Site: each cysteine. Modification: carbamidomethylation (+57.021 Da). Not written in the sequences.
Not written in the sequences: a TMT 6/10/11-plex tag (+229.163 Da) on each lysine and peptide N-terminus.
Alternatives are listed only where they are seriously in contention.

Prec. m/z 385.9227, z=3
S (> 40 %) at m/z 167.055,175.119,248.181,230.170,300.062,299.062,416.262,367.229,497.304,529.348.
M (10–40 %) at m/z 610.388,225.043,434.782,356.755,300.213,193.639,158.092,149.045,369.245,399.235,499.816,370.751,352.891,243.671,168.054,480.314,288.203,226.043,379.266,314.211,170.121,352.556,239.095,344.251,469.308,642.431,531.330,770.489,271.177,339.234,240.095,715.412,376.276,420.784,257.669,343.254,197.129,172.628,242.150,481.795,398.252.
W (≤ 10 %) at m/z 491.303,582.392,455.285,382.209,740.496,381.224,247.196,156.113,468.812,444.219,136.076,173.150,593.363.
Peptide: RQILQLR
Reliability: possible
Not ruled out: RQLIQLR [unlikely]
These differ only by I and L, which have the same mass.
Measured neutral mass: 1154.746 Da
Fragment ions, taking the likeliest candidate:
| m/z | ion |
|---|---|
| 175.119 | y1 |
| 288.203 | y2 |
| 416.262 | y3 |
| 529.348 | y4 |
| 642.431 | y5 |
| 770.489 | y6 |
| 193.639 | b1²⁺ |
| 257.669 | b2²⁺ |
| 314.211 | b3²⁺ |
| 740.496 | b4 |
| 370.751 | b4²⁺ |
| 434.782 | b5²⁺ |
| 158.092 | y1-NH3 |
| 271.177 | y2-NH3 |
| 398.252 | y3-H2O |
| 399.235 | y3-NH3 |
| 497.304 | b2-NH3 |
| 610.388 | b3-NH3 |
| 230.170 | tag ion |

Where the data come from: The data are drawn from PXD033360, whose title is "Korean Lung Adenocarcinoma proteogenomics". Organism: Homo sapiens. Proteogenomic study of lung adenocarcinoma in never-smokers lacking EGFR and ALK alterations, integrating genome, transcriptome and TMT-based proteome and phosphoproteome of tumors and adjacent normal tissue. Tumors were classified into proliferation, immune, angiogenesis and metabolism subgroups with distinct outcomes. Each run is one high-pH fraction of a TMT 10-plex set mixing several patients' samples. Recorded for this sample: material: lung tissue; clinical group: never-smoker lung adenocarcinoma without EGFR or ALK alteration; extract: tryptic peptides, high-pH reversed-phase fraction, global proteome; fraction: 10. Cleavage enzyme: trypsin. The instrument in this experiment was Q Exactive; ions were fragmented by HCD.